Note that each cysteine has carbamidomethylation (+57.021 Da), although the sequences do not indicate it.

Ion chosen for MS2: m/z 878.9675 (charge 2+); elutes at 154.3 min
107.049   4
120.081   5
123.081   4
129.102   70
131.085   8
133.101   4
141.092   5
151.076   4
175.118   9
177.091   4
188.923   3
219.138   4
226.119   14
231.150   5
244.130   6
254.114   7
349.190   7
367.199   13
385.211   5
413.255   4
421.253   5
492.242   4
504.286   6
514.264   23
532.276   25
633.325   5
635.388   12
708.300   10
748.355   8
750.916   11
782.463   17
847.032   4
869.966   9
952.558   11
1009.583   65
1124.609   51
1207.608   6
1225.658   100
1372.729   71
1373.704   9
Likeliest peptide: (fo)-LDKFTDGGLFTLFVR
Posterior probability: 0.80
Alternatives: none found
Neutral mass: 1755.920 Da
Fragment assignments: 120.081 Imm-F, 175.118 y1, 244.130 int DK, 367.199 b3-H2O, 385.211 b3, 421.253 y3, 492.242 int DKFT, 504.286 a4, 514.264 b4-H2O, 532.276 b4, 633.325 b5, 635.388 y5, 748.355 b6, 750.916 y13++, 782.463 y6, 869.966 precursor-H2O++, 952.558 y8, 1009.583 y9, 1124.609 y10, 1225.658 y11, 1372.729 y12

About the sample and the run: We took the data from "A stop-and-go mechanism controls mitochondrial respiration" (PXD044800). Taxon: Saccharomyces cerevisiae. Conditions of this sample: material: mitochondria. Digestion protease: trypsin. Spectrometer: Orbitrap Exploris 480.